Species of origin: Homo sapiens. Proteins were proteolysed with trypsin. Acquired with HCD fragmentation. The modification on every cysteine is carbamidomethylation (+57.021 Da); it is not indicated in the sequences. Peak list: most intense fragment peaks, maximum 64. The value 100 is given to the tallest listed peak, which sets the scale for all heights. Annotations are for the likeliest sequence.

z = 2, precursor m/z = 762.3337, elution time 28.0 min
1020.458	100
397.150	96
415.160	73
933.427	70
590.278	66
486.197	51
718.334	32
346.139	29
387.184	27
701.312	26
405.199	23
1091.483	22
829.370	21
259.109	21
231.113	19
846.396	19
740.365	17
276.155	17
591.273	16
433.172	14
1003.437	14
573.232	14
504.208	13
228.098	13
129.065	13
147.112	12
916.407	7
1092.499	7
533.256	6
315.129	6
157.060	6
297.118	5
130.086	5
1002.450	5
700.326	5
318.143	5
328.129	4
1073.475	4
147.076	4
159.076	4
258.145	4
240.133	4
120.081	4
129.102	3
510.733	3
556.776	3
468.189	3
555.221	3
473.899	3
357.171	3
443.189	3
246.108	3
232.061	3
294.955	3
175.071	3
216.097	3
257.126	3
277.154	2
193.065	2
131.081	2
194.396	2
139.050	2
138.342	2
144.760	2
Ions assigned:
- 147.112: y1+
- 276.155: y2+
- 405.199: y3+
- 533.256: y4+
- 590.278: y5+
- 718.334: y6+
- 846.396: y7+
- 933.427: y8+
- 1020.458: y9+
- 510.733: y9++
- 259.109: b2+
- 346.139: b3+
- 433.172: b4+
- 504.208: b5+
- 129.102: y1-H2O+
- 130.086: y1-NH3+
- 258.145: y2-H2O+
- 387.184: y3-H2O+
- 700.326: y6-H2O+
- 701.312: y6-NH3+
- 829.370: y7-NH3+
- 916.407: y8-NH3+
- 1002.450: y9-H2O+
- 1003.437: y9-NH3+
- 1073.475: y10-H2O+
- 328.129: b3-H2O+
- 415.160: b4-H2O+
- 486.197: b5-H2O+
- 573.232: b6-H2O+
- 231.113: a2+
- 318.143: a3+
- 131.081: internal-SA-CO
- 147.076: internal-SS-CO
- 157.060: internal-SS-H2O
- 159.076: internal-SA
- 175.071: internal-SS
- 216.097: internal-SQ
- 228.098: internal-SSA-H2O
- 246.108: internal-SSA
- 257.126: internal-QQ
- 297.118: internal-GQE-H2O
- 315.129: internal-GQE
- 443.189: internal-QGQE
- 120.081: immonium F
First choice: [-17.0265]-QFSSASSQQGQEEK, probability 99%
Modified residues: cyclisation to pyroglutamate on the N-terminus
Elemental formula: C62H94N18O27
Theoretical neutral mass: 1522.6536 Da
Error: -0.5 ppm
Matched intensity: 79%
Cleavages seen: 12 of 13
Protein's organism: Homo sapiens
Residues the ladder does not order: Q1-F2